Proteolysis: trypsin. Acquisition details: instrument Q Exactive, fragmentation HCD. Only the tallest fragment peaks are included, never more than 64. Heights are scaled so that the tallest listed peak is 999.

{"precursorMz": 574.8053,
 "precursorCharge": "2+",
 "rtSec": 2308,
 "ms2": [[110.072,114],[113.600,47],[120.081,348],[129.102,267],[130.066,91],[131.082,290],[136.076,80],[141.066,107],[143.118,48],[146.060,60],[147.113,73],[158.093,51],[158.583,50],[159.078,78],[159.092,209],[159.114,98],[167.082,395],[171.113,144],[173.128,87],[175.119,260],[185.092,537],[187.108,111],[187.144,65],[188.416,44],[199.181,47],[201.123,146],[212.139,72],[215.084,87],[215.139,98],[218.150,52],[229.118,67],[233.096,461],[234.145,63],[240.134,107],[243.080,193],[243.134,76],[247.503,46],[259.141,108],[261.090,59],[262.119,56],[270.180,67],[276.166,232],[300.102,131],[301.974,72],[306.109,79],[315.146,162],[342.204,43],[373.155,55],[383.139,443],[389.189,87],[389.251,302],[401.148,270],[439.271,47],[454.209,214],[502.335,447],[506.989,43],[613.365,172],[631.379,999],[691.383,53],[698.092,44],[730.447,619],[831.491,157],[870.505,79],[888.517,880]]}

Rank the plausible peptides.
{"EMGTVELLTR": "very strong"}

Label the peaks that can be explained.
131.082: int(GT-28); 141.066: int(GT-18); 158.093: y1-17; 159.078: int(GT); 173.128: int(TV-28); 175.119: y1; 187.144: int(LT-28); 201.123: int(TV); 215.139: int(LT); 229.118: int(VE); 233.096: a2; 243.080: b2-18; 243.134: int(EL); 259.141: y2-17; 261.090: b2; 276.166: y2; 300.102: b3-18; 342.204: int(VEL); 389.189: int(MGTV); 389.251: y3; 401.148: b4-18; 502.335: y4; 613.365: y5-18; 631.379: y5; 730.447: y6; 831.491: y7; 870.505: y8-18; 888.517: y8

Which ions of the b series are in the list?
b2.

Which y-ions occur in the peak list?
y1, y2, y3, y4, y5, y6, y7 and y8.